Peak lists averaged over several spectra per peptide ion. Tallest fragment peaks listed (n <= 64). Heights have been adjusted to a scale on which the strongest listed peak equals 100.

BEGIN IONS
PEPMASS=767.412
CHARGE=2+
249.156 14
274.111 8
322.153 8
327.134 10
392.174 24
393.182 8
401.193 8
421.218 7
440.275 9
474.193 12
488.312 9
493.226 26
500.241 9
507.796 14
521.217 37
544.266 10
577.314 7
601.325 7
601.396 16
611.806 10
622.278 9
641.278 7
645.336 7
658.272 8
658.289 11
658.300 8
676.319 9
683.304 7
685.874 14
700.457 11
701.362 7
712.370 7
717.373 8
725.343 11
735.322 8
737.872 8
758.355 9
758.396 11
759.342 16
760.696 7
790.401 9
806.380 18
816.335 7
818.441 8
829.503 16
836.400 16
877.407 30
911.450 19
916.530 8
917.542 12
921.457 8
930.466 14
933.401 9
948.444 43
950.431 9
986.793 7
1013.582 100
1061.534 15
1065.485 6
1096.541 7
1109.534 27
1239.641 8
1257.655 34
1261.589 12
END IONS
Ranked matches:
1) YLDEPSEVISLIR (firm)
PTMs: none
Intensity explained: 40%
Stretches of unproven order: S10-R13
Marked peaks: {"a2": 249.156, "b3": 392.174, "b3 iso1": 393.182, "y4": 488.312, "a4": 493.226, "b4": 521.217, "y5": 601.396, "y12++": 685.874, "y6": 700.457, "prec-H2O++": 758.396, "b7-H2O": 816.335, "y7": 829.503, "y8": 916.530, "b8": 933.401, "y9": 1013.582, "y11-H2O": 1239.641, "y11": 1257.655}

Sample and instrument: The sample material stems from Zea mays. Precursor fragmentation: CID.